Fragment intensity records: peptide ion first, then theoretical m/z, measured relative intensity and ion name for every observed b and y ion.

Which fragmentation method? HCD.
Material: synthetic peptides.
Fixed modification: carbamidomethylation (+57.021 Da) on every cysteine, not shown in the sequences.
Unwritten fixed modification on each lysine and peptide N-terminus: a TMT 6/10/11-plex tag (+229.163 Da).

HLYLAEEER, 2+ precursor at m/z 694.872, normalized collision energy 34
175.119|0.740 [y1]
304.162|0.910 [y2]
367.229|1.000 [b1]
378.734|0.190 [b4^2]
414.252|0.100 [b5^2]
433.204|0.310 [y3]
478.774|0.100 [b6^2]
480.313|0.590 [b2]
543.295|0.040 [b7^2]
562.247|0.040 [y4]
607.816|0.040 [b8^2]
633.284|0.180 [y5]
643.377|0.460 [b3]
746.368|0.270 [y6]
756.461|0.340 [b4]
827.498|0.270 [b5]
909.431|0.550 [y7]
956.540|0.310 [b6]
1022.515|0.730 [y8]
1085.583|0.340 [b7]
1214.625|0.190 [b8]

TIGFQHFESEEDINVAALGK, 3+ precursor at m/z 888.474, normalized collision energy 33
331.218|0.050 [b1]
376.276|0.130 [y1]
433.297|0.610 [y2]
444.302|0.060 [b2]
457.258|0.360 [b6^2]
501.323|0.070 [b3]
530.792|0.170 [b7^2]
546.381|0.380 [y3]
595.314|0.380 [b8^2]
617.418|0.530 [y4]
638.830|0.130 [b9^2]
648.392|0.110 [b4]
688.456|0.820 [y5]
703.351|0.210 [b10^2]
767.872|0.230 [b11^2]
776.450|0.460 [b5]
787.524|0.230 [y6]
825.386|1.000 [b12^2]
881.928|0.270 [b13^2]
901.567|0.320 [y7]
913.509|0.250 [b6]
938.949|0.510 [b14^2]
988.484|0.230 [b15^2]
1014.651|0.080 [y8]
1024.002|0.100 [b16^2]
1059.521|0.050 [b17^2]
1060.578|0.080 [b7]
1129.678|0.080 [y9]
1189.620|0.050 [b8]
1258.720|0.060 [y10]
1405.695|0.020 [b10]
1474.795|0.040 [y12]

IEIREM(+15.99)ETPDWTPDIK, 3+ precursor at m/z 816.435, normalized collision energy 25
343.254|0.070 [b1]
351.223|0.160 [y4^2]
376.276|0.220 [y1]
472.297|0.150 [b2]
489.360|0.560 [y2]
573.805|0.150 [b7^2]
600.827|0.070 [y8^2]
604.387|0.060 [y3]
624.329|0.170 [b8^2]
651.351|0.040 [y9^2]
701.440|0.780 [y4]
730.369|1.000 [b10^2]
823.408|0.150 [b11^2]
873.932|0.480 [b12^2]
979.972|0.350 [b14^2]
988.567|0.630 [y6]
1036.514|0.040 [b15^2]
1146.603|0.310 [b7]
1200.646|0.090 [y8]
1247.650|0.040 [b8]
1301.694|0.040 [y9]

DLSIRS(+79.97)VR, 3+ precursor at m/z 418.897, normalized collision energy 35
175.119|0.610 [y1]
274.187|0.480 [y2]
345.197|1.000 [b1]
407.753|0.410 [b5^2]
441.186|0.040 [y3]
455.747|0.060 [y7^2]
458.281|0.560 [b2]
491.252|0.060 [b6^2]
545.313|0.780 [b3]
658.397|0.110 [b4]

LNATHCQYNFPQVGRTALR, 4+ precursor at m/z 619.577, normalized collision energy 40
175.119|0.550 [y1]
288.203|0.030 [y2]
337.209|0.010 [y6^2]
343.254|0.180 [b1]
359.240|0.040 [y3]
383.724|0.170 [b5^2]
386.743|0.030 [y7^2]
457.297|0.380 [b2]
460.288|0.090 [y4]
463.739|0.140 [b6^2]
499.299|0.350 [y9^2]
527.769|0.200 [b7^2]
528.334|0.560 [b3]
572.833|0.160 [y10^2]
609.300|0.090 [b8^2]
616.309|0.040 [y15^3]
629.382|1.000 [b4]
629.854|0.280 [y11^2]
666.322|0.130 [b9^2]
672.674|0.020 [b15^3]
673.410|0.040 [y6]
711.386|0.390 [y12^2]
739.856|0.020 [b10^2]
766.441|0.230 [b5]
775.415|0.280 [y13^2]
855.431|0.440 [y14^2]
900.537|0.020 [y8]
923.960|0.070 [y15^2]
926.472|0.030 [b6]
974.484|0.020 [y16^2]
997.590|0.090 [y9]
1067.024|0.020 [y18^2]

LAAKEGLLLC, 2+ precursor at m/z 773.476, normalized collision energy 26
179.048|0.070 [y1]
292.133|0.060 [y2]
343.254|0.080 [b1]
405.217|0.020 [y3]
414.291|0.050 [b2]
485.328|0.030 [b3]
486.318|0.120 [b5^2]
514.829|0.040 [b6^2]
571.371|0.240 [b7^2]
627.913|0.670 [b8^2]
684.455|1.000 [b9^2]
842.586|0.020 [b4]
971.629|0.020 [b5]
1061.623|0.020 [y7]
1132.660|0.030 [y8]
1141.734|0.040 [b7]
1203.697|0.060 [y9]
1254.819|0.030 [b8]
1367.903|0.020 [b9]

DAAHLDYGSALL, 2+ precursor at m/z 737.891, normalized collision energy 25
245.186|0.038 [y2]
345.197|0.013 [b1]
426.724|0.192 [b6^2]
487.271|0.026 [b3]
494.759|0.013 [y9^2]
508.256|0.179 [b7^2]
536.767|0.282 [b8^2]
580.283|0.449 [b9^2]
615.801|1.000 [b10^2]
623.340|0.038 [y6]
624.330|0.090 [b4]
672.343|0.667 [b11^2]
852.441|0.090 [b6]
1015.505|0.038 [b7]
1072.526|0.013 [b8]
1159.558|0.013 [b9]
1230.595|0.026 [b10]

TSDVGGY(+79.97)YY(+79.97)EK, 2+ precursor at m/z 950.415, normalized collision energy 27
331.218|0.240 [b1]
376.276|0.570 [y1]
418.250|0.190 [b2]
505.318|0.100 [y2]
533.277|1.000 [b3]
632.345|0.620 [b4]
689.367|0.180 [b5]
746.388|0.120 [b6]
748.348|0.080 [y3]
911.411|0.150 [y4]
989.418|0.100 [b7]
1211.462|0.170 [y6]
1268.484|0.450 [y7]
1367.552|0.430 [y8]
1395.511|0.080 [b9]
1524.553|0.110 [b10]
1569.611|0.100 [y10]

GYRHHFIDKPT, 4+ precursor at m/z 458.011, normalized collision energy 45
120.066|0.050 [y1]
217.118|0.880 [y2]
287.192|0.100 [b1]
294.163|0.040 [b5^3]
303.682|0.220 [b3^2]
372.211|0.370 [b4^2]
440.741|1.000 [b5^2]
450.255|0.120 [b2]
514.275|0.320 [b6^2]
570.817|0.090 [b7^2]
574.376|0.080 [y3]
606.356|0.240 [b3]
628.330|0.440 [b8^2]
689.403|0.060 [y4]
743.415|0.090 [b4]
1255.653|0.030 [b8]

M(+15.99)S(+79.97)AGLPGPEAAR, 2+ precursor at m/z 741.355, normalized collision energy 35
175.119|0.480 [y1]
246.156|0.060 [y2]
317.193|0.380 [y3]
377.206|0.110 [b1]
446.236|0.210 [y4]
543.289|0.100 [y5]
544.204|0.030 [b2]
600.310|0.080 [y6]
672.263|0.040 [b4]
697.363|1.000 [y7]
785.347|0.130 [b5]
810.447|0.090 [y8]
867.468|0.250 [y9]
938.505|0.370 [y10]
1105.504|0.020 [y11]

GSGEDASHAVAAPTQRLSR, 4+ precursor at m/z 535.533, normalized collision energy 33
175.119|0.040 [y1]
375.235|0.020 [y3]
429.251|0.020 [y7^2]
431.245|0.020 [b3]
436.249|0.360 [y12^3]
464.770|0.090 [y8^2]
465.260|0.130 [y13^3]
485.725|0.270 [b8^2]
488.939|0.200 [y14^3]
500.288|0.340 [y9^2]
521.244|0.250 [b9^2]
527.281|0.120 [y15^3]
549.823|0.700 [y10^2]
560.288|0.070 [b4]
570.778|0.100 [b10^2]
585.341|1.000 [y11^2]
606.296|0.050 [b11^2]
641.815|0.050 [b12^2]
653.871|0.200 [y12^2]
655.671|0.020 [b18^3]
675.315|0.300 [b5]
697.387|0.070 [y13^2]
746.352|0.130 [b6]
833.384|0.290 [b7]

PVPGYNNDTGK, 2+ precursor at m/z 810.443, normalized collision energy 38
327.223|0.110 [b1]
376.276|0.170 [y1]
426.291|1.000 [b2]
433.297|0.210 [y2]
534.345|0.480 [y3]
580.366|0.060 [b4]
597.801|0.010 [y9^2]
649.372|0.080 [y4]
743.429|0.030 [b5]
763.415|0.060 [y5]
857.472|0.010 [b6]
877.458|0.060 [y6]
1086.542|0.040 [b8]
1097.542|0.030 [y8]
1194.595|0.170 [y9]

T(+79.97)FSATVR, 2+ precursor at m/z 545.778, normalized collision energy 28
175.119|1.000 [y1]
274.187|0.140 [y2]
375.235|0.150 [y3]
411.184|0.440 [b1]
446.272|0.170 [y4]
533.304|0.180 [y5]
558.253|0.040 [b2]
645.285|0.030 [b3]
680.373|0.420 [y6]
716.322|0.060 [b4]
916.438|0.040 [b6]